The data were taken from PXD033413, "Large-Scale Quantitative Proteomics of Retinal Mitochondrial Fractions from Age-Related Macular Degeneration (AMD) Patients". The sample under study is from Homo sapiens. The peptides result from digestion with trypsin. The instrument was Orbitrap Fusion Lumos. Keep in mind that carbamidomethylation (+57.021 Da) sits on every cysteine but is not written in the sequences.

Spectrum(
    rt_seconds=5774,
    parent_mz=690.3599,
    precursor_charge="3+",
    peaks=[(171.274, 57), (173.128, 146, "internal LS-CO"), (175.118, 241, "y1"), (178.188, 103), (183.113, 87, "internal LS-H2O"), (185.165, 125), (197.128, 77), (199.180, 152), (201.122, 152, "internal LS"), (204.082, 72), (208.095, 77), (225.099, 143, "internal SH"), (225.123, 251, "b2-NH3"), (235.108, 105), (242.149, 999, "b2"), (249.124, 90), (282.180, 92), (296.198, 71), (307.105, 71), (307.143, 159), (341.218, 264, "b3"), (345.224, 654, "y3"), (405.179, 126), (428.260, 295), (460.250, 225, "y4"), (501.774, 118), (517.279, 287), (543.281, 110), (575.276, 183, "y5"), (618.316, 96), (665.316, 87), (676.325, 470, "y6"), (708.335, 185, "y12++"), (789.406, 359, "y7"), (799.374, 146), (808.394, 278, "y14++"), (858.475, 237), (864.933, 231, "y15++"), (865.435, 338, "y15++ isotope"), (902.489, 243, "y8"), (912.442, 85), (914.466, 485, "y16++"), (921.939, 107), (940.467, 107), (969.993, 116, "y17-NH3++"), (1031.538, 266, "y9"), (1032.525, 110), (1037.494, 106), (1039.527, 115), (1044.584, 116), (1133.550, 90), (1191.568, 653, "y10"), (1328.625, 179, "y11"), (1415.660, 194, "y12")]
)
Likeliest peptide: LQVLSLSHCELITDDGIR [99%]
Mods: only the fixed ones | Share of listed intensity explained: 67% | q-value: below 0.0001